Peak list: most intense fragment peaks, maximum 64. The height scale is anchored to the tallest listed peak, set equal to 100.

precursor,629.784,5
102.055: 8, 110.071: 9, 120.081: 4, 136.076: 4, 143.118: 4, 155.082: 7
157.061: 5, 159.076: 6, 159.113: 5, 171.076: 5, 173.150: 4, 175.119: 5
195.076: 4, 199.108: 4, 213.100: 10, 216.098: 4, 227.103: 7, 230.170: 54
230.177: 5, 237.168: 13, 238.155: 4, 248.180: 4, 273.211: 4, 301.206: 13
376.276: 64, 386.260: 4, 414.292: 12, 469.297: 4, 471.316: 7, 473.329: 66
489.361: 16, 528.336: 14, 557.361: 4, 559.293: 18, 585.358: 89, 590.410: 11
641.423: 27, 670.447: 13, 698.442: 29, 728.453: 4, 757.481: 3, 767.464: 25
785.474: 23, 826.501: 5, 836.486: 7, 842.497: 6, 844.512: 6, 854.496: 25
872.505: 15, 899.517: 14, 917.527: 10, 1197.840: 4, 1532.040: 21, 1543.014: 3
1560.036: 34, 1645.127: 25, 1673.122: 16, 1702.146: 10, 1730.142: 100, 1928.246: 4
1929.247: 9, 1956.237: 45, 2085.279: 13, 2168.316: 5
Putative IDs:
  [TMT6plex]-K[TMT6plex]K[TMT6plex]PRPPPALGPEETSASAGLPK[TMT6plex] [90%]
Mods: a TMT 6/10/11-plex tag on the N-terminus, a TMT 6/10/11-plex tag on K1, a TMT 6/10/11-plex tag on K2 and a TMT 6/10/11-plex tag on K22
Chemical formula: C131[13C]16H246N32[15N]4O38
Intensity explained: 50%
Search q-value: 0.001
Protein: Protein SET (SET, Q01105)
Order taken from the database: K1-R4, P5-A8, P11-E12, T14-L20
What each peak is: 102.055 -> imm. E | 216.098 -> SAG internal | 230.170 -> tag ion | 237.168 -> y2++ | 376.276 -> y1 | 473.329 -> y2 | 1197.840 -> b4 | 1532.040 -> a8 | 1543.014 -> b8-NH3 | 1560.036 -> b8 | 1645.127 -> a9 | 1673.122 -> b9 | 1702.146 -> a10 | 1730.142 -> b10 | 1928.246 -> a12 | 1929.247 -> a12 iso1 | 1956.237 -> b12 | 2085.279 -> b13 | 2168.316 -> b14-H2O

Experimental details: The material is from Homo sapiens. Sample details: material: esophageal biopsy; multiplexed: Barrett's esophagus, paired adjacent normal and non-Barrett's control biopsies. Cleavage enzyme: trypsin. The experiment used Q Exactive HF-X as its mass spectrometer. Peaks come from MaxQuant's processed lists, in which most multiply charged fragments are given as 1+.